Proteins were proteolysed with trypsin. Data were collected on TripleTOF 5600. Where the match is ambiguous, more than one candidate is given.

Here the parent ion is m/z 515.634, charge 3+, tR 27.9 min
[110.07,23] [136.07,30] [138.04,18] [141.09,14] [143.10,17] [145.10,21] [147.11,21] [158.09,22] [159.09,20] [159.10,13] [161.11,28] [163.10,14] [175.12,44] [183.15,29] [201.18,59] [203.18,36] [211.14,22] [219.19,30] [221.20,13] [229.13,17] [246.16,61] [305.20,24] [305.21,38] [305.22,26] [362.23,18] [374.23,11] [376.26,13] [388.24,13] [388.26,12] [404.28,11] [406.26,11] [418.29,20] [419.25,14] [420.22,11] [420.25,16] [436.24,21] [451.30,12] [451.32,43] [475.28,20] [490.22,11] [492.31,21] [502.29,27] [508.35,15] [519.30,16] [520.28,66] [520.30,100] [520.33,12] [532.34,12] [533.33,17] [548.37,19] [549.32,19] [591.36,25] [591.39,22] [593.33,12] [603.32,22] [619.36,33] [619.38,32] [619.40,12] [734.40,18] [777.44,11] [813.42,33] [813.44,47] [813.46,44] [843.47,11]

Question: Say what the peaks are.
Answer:
y1 175.12
y2 246.16
y5 603.32
y7 813.44
b1 406.26
b2 520.30
b3 619.38
y1-NH3 158.09
y2-NH3 229.13
b2-H2O 502.29
a2 492.31
a3 591.39
intact tag 305.22

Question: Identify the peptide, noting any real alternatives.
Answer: [+304.2054]-TNVIPIIEDAR (99%)

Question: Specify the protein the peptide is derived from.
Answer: Mediator of RNA polymerase II transcription subunit 36a (Ahy_A03g016818, A0A445E4F1), residues 194 to 204; number of other genes with the same peptide: 3.

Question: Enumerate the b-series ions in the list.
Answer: b1, b2 and b3.